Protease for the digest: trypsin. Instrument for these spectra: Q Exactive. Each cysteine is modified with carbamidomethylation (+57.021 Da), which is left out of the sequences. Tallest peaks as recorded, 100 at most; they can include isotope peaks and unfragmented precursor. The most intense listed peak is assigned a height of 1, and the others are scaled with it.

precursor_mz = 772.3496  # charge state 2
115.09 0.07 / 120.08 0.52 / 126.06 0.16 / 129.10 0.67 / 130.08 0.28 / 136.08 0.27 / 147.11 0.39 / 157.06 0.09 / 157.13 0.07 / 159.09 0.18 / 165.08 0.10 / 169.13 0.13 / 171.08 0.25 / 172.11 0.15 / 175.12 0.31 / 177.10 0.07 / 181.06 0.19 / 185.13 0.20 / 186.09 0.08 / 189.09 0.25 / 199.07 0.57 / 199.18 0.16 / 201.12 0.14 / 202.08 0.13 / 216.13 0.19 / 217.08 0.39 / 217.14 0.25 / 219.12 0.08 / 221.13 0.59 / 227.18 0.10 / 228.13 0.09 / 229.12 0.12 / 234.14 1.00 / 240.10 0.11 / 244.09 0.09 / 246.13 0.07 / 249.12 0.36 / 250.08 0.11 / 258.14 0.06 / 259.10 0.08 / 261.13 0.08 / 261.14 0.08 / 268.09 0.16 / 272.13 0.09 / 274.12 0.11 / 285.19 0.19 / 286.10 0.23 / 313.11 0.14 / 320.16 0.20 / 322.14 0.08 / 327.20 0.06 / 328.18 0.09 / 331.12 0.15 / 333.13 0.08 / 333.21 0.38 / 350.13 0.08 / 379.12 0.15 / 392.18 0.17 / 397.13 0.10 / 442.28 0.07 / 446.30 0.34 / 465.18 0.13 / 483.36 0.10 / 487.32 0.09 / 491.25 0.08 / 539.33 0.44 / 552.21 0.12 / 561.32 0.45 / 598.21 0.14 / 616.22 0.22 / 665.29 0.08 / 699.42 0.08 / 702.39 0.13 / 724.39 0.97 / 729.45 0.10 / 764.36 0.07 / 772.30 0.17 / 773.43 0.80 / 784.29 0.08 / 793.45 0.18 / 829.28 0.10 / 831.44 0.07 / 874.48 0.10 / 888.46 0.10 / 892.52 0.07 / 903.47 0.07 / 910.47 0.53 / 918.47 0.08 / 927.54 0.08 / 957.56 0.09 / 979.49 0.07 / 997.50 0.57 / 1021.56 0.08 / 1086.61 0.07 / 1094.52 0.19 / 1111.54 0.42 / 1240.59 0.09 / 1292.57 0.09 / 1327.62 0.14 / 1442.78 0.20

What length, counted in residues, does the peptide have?
Number of residues: 13.

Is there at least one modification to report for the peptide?
No, none.

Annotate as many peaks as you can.
y1-H2O+ 129.10
y1-NH3+ 130.08
imm Y 136.08
y1+ 147.11
imm W 159.09
a2+ 189.09
b2-H2O+ 199.07
internal-DL-CO 201.12
internal-NS 202.08
y2-H2O+ 216.13
b2+ 217.08
internal-DL 229.12
y2+ 234.14
internal-EN 244.09
internal-SW 274.12
b3-H2O+ 286.10
internal-SEN-H2O 313.11
internal-SEN 331.12
y3+ 333.21
internal-YDL 392.18
y4+ 446.30
internal-WYD 465.18
internal-YDLV 491.25
internal-SWYD 552.21
y5+ 561.32
b6-H2O+ 616.22
y6+ 724.39
y7+ 910.47
y8-H2O+ 979.49
y8+ 997.50
y9-NH3+ 1094.52
y9+ 1111.54
y10+ 1240.59
y11+ 1327.62

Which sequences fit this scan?
1. ESSENSWYDLVSK: 0.99

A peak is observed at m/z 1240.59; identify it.
Assignment for m/z 1240.59: y10+, i.e. the last 10 residues (ENSWYDLVSK), charge 1+.

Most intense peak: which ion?
The peak at m/z 234.14 is assigned to y2+, which represents the last 2 residues (SK), charge 1+.